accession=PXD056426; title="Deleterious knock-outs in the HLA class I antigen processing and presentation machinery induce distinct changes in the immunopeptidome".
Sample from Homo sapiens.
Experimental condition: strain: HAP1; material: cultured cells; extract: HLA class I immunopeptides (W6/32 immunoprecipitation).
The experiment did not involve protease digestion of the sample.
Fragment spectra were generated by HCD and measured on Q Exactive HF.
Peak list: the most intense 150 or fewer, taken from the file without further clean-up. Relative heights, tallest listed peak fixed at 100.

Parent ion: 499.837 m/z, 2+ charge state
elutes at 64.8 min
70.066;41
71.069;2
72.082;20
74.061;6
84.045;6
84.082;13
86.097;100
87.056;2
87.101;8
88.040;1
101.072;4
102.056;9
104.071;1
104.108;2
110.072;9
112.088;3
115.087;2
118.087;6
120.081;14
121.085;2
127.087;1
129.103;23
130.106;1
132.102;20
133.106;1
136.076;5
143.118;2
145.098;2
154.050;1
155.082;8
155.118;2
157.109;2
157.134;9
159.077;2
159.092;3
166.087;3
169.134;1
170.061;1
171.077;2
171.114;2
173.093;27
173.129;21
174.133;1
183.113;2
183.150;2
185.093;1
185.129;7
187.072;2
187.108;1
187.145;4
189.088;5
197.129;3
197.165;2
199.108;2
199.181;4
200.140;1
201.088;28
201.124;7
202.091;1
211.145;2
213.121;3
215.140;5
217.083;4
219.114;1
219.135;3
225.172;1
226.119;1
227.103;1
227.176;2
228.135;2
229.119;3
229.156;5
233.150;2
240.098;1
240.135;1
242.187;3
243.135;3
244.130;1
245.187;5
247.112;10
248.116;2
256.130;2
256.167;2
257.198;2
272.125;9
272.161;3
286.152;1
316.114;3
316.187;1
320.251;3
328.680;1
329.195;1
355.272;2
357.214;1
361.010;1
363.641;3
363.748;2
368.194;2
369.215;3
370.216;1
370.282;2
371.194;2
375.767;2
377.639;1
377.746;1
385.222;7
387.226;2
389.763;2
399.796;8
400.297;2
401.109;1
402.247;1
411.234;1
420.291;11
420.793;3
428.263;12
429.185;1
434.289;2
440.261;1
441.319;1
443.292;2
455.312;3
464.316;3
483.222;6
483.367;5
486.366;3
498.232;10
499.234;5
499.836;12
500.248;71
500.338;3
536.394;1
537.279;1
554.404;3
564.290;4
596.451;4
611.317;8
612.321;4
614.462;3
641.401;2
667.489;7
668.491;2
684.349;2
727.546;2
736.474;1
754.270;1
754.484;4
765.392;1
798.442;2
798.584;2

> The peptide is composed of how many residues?
Residue count: 9.

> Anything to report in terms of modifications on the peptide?
No modification to report.

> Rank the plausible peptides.
#1 AEALKKLIL, 0.99

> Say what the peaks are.
mz,ion
132.102,y1
245.187,y2
486.366,y4
614.462,y5
727.546,y6
798.584,y7
399.796,y7++
464.316,y8++
201.088,b2
272.125,b3
641.401,b6
754.484,b7
377.746,b7++
434.289,b8++
227.176,y2-H2O
455.312,y8-H2O++
736.474,b7-H2O
173.093,a2
244.130,a3
499.836,precursor++
355.272,int KLI
370.282,int LKK
441.319,int ALKK
483.367,int LKKL
84.045,imm E-H2O
84.082,imm K-NH3
86.097,imm L/I
102.056,imm E
87.101,imm L/I isotope
133.106,y1 isotope
202.091,b2 isotope
400.297,y7++ isotope
500.338,precursor++ isotope

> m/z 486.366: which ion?
m/z 486.366 is assigned as y4, that is, the last 4 residues (KLIL), charge 1+.

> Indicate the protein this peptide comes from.
DNA replication licensing factor MCM4 (MCM4, P33991), residues 802 to 810.